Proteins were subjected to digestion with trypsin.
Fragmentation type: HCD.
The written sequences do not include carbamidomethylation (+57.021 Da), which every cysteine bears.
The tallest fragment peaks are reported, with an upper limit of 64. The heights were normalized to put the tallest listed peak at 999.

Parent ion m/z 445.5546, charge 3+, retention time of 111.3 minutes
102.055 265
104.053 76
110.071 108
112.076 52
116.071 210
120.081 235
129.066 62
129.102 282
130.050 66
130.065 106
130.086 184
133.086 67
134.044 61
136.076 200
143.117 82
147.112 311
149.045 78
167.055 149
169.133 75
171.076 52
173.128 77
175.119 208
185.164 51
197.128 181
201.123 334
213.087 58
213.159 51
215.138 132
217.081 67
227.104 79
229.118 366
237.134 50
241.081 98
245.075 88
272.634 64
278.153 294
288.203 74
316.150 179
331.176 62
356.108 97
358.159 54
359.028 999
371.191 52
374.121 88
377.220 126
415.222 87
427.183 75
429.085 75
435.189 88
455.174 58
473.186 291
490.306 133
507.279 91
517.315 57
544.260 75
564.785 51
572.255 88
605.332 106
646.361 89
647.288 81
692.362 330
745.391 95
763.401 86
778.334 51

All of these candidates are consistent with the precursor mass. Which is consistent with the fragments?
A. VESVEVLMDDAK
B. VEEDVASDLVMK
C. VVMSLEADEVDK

Which one? B, VEEDVASDLVMK.

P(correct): 99%
Assignments: imm E (102.055) | imm M (104.053) | y1-H2O (129.102) | y1-NH3 (130.086) | y1 (147.112) | a2 (201.123) | b2 (229.118) | y2 (278.153) | SDL internal (316.150) | EED-H2O internal (356.108) | b3 (358.159) | EED internal (374.121) | y3 (377.220) | b4-H2O (455.174) | b4 (473.186) | y4 (490.306) | a5 (544.260) | b5 (572.255) | y5 (605.332) | y6 (692.362) | y7-H2O (745.391) | y7 (763.401)